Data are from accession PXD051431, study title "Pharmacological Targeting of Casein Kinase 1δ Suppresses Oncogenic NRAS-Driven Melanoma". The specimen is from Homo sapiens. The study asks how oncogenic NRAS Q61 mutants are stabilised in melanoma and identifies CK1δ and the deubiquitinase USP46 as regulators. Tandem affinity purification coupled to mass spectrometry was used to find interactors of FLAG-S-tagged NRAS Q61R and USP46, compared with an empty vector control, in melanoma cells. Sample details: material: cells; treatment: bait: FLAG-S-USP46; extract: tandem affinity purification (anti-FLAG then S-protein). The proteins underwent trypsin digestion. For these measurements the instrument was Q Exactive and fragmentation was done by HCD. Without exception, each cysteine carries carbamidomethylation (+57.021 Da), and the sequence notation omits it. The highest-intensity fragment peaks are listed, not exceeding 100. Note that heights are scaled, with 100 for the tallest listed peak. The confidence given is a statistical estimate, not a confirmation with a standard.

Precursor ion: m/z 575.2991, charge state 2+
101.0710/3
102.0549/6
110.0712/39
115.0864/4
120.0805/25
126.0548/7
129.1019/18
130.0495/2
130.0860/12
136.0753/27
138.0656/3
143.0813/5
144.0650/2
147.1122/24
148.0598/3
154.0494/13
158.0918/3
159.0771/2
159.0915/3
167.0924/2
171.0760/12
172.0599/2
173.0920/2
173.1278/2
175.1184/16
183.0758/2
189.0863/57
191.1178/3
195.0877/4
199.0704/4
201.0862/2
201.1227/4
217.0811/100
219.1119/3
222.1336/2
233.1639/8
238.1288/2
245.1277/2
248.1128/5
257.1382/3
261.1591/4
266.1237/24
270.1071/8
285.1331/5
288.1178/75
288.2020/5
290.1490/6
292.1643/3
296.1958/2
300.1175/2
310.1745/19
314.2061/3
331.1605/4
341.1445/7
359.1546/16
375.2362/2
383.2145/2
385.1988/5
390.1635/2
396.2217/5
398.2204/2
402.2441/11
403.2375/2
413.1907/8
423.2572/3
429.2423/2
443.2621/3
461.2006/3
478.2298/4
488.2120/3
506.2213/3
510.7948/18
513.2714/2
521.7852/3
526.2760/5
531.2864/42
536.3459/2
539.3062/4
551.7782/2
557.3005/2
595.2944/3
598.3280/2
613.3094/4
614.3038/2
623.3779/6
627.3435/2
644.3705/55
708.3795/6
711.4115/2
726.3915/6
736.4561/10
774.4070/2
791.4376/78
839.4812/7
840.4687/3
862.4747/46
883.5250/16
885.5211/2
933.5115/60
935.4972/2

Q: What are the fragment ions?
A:
175.1184 y1 +R
288.2020 y2 +L
402.2441 y3 +N
531.2864 y4 +E
644.3705 y5 +I
791.4376 y6 +F
396.2217 y6++
862.4747 y7 +A
933.5115 y8 +A
217.0811 b2 +SE
288.1178 b3 +A
359.1546 b4 +A
506.2213 b5 +F
158.0918 y1-NH3
513.2714 y4-H2O
627.3435 y5-NH3
774.4070 y6-NH3
199.0704 b2-H2O
270.1071 b3-H2O
341.1445 b4-H2O
488.2120 b5-H2O
189.0863 a2
331.1605 a4
478.2298 a5
115.0864 int. AA-CO
143.0813 int. AA
173.0920 int. EA-CO
183.0758 int. EA-H2O
191.1178 int. AF-CO
201.0862 int. EA
219.1119 int. AF
233.1639 int. FI-CO
261.1591 int. FI
290.1490 int. AAF
102.0549 imm. E
120.0805 imm. F

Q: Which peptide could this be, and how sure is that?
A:
1. SEAAFIENLR [firm, 99%]